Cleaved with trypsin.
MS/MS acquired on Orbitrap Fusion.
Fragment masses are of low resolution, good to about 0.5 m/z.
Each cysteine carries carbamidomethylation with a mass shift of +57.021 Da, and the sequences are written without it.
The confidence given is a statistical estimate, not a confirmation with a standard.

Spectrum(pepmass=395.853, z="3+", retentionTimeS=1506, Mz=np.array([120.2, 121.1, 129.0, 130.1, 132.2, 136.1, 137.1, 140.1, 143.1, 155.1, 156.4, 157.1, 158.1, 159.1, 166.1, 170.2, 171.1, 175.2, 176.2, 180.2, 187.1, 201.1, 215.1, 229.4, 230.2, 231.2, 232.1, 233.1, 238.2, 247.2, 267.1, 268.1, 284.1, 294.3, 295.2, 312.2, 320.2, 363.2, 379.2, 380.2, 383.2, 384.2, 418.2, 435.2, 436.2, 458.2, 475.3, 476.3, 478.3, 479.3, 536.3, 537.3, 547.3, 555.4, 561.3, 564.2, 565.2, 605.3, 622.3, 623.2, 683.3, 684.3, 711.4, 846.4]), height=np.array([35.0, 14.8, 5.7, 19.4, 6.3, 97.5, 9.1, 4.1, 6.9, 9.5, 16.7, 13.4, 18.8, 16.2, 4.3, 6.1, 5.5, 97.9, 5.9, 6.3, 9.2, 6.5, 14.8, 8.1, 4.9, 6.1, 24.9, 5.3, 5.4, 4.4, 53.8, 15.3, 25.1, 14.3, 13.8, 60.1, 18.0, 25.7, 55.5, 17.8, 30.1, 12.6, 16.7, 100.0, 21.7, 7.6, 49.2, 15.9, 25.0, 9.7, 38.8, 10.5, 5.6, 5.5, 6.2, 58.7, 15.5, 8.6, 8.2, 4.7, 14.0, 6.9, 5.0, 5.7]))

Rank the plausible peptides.
  RYDEFYHR - 99%

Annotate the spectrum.
mz,ion
435.2,b3
175.2,y1
136.1,imm(Y)
312.2,y2
564.2,b4
475.3,y3
120.2,imm(F)
436.2,b3 isotope
158.1,y1-NH3
320.2,b2
418.2,b3-NH3
476.3,y3 isotope
565.2,b4 isotope
605.3,y4-NH3
622.3,y4
458.2,y3-NH3
238.2,y3++
711.4,b5

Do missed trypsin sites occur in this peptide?
1, located after R1.

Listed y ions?
y1, y2, y3 and y4.

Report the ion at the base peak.
m/z 435.2: b3, the first 3 residues (RYD), charge 1+.